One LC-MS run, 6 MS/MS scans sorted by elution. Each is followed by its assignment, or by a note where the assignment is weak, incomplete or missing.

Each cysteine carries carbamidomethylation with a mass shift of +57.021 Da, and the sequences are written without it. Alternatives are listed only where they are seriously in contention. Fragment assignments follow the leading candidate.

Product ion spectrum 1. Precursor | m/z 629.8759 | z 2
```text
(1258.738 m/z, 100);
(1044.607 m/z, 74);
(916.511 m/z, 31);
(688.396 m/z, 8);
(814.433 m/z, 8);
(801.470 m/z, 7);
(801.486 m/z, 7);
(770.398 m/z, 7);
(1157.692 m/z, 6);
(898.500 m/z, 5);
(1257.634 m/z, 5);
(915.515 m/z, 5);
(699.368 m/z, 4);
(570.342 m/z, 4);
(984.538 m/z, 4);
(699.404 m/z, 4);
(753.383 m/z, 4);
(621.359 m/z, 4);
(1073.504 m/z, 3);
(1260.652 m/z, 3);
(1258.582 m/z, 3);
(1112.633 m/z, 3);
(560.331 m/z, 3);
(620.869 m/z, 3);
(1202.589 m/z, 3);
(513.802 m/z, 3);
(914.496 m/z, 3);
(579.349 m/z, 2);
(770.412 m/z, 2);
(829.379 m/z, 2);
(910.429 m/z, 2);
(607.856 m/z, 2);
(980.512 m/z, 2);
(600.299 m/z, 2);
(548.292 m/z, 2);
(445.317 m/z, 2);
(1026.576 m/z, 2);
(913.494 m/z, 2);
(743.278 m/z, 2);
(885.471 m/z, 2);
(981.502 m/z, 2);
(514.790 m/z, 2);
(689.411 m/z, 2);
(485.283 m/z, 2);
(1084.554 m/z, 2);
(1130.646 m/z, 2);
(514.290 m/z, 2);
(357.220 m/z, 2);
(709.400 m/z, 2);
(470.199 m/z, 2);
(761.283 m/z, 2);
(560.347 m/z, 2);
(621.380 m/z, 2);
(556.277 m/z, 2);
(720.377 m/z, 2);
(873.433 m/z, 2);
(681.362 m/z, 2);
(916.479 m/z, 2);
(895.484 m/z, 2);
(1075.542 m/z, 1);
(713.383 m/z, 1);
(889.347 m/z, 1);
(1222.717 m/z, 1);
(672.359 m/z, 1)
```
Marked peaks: -
Sequence: unassigned

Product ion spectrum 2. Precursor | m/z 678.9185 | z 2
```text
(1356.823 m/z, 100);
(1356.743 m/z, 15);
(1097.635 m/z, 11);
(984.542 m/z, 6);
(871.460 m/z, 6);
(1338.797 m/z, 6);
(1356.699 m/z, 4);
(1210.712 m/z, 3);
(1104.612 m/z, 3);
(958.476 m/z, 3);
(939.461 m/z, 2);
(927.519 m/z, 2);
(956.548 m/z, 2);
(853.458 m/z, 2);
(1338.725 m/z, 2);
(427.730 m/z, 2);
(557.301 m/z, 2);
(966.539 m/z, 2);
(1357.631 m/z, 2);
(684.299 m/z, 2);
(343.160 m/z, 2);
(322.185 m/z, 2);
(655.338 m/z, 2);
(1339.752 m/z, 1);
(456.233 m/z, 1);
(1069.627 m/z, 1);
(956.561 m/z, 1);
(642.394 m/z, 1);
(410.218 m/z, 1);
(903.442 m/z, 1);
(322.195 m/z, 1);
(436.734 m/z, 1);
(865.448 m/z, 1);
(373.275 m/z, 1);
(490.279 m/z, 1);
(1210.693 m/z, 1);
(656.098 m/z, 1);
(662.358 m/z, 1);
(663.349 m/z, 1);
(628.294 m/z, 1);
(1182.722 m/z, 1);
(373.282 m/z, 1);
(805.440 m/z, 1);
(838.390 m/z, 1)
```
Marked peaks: y3 at 373.28; b5 at 557.30; b8 at 871.46; b9 at 984.54; b10 at 1097.64; b11 at 1210.71; b8-H2O at 853.46; b9-H2O at 966.54; a9 at 956.55; a10 at 1069.63; a11 at 1182.72; prec at 1356.82
Sequence: TRAEVLNSILIK
P(correct): 85%

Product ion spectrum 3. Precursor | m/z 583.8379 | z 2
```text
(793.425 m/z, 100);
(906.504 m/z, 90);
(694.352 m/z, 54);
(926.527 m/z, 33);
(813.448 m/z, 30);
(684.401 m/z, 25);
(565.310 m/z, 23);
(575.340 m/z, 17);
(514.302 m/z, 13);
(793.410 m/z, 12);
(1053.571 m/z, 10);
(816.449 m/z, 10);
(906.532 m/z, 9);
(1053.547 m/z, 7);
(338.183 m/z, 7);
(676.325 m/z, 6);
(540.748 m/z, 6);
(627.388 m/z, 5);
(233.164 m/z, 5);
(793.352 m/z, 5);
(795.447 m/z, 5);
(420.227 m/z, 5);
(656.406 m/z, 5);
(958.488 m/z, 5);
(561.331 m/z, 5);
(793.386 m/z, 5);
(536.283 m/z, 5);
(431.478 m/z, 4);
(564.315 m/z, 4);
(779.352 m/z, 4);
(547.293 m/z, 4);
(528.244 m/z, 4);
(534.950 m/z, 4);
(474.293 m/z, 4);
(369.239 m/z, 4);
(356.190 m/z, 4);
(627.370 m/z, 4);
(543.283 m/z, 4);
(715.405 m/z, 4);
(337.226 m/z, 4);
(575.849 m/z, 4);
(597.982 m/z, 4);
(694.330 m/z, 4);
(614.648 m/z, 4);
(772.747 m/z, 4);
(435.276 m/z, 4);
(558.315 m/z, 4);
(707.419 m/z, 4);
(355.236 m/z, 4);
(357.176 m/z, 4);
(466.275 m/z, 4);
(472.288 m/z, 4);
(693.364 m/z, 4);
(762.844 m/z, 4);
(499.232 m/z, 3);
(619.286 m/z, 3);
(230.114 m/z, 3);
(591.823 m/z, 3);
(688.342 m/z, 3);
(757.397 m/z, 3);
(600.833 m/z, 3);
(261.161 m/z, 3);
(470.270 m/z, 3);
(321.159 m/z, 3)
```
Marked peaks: y2 at 338.18; y4 at 565.31; y5 at 694.35; y6 at 793.43; y7 at 906.50; y8 at 1053.57; b2 at 261.16; y2-NH3 at 321.16; y3-NH3 at 420.23; a2 at 233.16; int(VEQ) at 357.18
Sequence: LFIVEQVYR
P(correct): 95%
Probable second peptide in the scan: QILEGIEIPR/2 at m/z 584.34, with b3 at 355.24; y4 at 514.30; y5 at 627.39; y6 at 684.40; y7 at 813.45; y8 at 926.53

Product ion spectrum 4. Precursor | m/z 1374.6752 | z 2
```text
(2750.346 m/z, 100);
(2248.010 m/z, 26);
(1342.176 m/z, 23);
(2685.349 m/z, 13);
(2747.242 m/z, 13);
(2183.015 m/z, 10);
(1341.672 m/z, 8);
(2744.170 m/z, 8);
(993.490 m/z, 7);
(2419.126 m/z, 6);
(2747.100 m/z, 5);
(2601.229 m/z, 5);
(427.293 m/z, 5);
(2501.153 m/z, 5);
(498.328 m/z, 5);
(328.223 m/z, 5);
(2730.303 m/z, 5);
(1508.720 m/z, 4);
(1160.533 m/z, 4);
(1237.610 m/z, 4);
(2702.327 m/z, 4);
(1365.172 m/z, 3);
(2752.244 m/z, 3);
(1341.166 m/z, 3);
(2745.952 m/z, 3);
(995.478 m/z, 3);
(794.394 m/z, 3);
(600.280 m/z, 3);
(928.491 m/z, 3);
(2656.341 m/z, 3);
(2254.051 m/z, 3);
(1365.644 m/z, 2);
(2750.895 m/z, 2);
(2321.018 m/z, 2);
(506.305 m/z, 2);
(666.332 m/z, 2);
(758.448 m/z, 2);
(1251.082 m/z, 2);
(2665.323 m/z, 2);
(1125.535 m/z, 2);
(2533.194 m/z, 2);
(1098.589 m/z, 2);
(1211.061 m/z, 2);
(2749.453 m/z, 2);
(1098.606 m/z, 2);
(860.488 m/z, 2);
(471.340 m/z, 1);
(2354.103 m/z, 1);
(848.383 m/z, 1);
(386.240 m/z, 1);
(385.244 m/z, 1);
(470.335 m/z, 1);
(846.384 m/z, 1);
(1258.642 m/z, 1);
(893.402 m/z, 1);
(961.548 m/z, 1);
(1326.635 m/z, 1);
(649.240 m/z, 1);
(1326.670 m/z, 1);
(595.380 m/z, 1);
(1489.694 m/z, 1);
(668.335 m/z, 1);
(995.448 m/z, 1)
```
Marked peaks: -
Sequence: no confident match

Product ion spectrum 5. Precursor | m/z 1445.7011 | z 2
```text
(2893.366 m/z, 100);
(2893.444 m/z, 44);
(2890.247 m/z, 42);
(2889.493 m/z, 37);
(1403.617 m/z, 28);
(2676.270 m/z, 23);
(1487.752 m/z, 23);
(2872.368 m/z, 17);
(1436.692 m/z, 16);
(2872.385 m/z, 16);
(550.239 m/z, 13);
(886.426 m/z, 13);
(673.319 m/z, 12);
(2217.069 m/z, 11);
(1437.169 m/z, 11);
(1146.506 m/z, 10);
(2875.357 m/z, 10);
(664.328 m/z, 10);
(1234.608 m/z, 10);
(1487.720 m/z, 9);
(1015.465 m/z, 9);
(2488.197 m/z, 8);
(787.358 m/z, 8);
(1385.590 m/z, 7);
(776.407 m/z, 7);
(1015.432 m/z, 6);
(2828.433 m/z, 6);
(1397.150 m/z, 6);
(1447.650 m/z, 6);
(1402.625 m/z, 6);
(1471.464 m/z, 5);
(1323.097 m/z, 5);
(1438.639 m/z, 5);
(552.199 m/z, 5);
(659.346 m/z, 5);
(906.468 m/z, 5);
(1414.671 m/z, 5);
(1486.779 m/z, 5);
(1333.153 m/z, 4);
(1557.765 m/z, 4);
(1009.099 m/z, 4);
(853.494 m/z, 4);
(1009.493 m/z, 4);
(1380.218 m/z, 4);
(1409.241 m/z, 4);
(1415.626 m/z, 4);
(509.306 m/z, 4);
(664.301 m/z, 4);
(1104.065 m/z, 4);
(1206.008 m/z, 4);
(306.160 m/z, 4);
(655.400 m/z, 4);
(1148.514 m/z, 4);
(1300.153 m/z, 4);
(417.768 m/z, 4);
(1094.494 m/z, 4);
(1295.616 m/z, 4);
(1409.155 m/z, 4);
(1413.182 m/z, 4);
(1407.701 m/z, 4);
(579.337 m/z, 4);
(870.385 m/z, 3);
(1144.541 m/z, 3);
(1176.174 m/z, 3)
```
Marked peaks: -
Sequence: unknown

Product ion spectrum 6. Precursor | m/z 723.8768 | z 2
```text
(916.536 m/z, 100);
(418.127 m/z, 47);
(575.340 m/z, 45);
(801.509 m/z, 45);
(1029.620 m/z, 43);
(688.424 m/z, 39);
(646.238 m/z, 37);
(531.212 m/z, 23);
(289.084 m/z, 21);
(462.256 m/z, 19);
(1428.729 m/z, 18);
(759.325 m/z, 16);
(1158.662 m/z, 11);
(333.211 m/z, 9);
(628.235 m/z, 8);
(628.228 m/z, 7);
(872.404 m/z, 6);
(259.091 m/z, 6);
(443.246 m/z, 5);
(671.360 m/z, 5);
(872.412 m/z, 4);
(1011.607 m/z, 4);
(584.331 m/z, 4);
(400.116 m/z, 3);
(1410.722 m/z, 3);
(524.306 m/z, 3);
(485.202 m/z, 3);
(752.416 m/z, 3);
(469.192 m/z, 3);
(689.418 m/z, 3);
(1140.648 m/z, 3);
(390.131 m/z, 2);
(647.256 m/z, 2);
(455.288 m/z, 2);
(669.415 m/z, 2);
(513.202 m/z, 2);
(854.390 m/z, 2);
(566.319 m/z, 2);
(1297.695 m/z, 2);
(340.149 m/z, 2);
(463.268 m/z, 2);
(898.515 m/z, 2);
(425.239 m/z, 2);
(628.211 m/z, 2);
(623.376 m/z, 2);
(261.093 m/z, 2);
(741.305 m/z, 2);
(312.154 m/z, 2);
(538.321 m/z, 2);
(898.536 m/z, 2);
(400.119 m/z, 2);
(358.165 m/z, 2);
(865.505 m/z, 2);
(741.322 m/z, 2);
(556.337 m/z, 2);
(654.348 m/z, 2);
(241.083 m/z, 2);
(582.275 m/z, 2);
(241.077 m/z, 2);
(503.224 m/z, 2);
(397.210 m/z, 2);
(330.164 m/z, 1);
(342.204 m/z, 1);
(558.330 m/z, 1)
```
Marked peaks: -
Sequence: unidentified

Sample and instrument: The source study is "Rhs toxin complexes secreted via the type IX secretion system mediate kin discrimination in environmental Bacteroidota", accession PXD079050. This one is from Chryseobacterium nematophagum. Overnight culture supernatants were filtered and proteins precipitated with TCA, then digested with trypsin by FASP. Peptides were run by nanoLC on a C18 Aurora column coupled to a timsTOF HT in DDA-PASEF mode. Conditions of this sample: material: culture supernatant (secreted proteins); time: overnight culture; extract: TCA precipitation. Proteolysis was carried out with trypsin. Spectra were acquired on timsTOF HT.